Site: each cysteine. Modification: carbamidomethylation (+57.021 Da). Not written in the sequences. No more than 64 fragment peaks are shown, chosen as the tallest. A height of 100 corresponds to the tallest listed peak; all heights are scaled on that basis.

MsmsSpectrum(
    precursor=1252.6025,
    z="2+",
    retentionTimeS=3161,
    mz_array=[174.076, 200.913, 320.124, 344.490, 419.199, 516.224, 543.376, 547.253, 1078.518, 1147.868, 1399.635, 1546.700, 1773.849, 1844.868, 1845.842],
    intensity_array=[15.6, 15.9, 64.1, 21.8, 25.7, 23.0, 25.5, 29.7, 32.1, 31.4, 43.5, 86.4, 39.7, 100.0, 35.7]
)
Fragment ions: 1844.868 is y16, 1546.700 is y13, 320.124 is b3, 1399.635 is y12, 1773.849 is y15, 547.253 is b5, 419.199 is b4
Ranking:
* DGFVQIANIFEETANNEKEHAK: 90%
Modified residues: none
Mass error: -3.0 ppm
Share of listed intensity explained: 66%
Protein: Rubrerythrin (HMP0721_1894, E6MIQ9)
Taxon: Pseudoramibacter alactolyticus

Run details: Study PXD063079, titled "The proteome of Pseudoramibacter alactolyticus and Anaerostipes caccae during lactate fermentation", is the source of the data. The study covers Anaerostipes caccae and Pseudoramibacter alactolyticus. Sample details: material: cells; time: mid-exponential phase. Enzymatic digestion was performed using trypsin. Spectra were acquired by HCD fragmentation; the instrument was Q Exactive.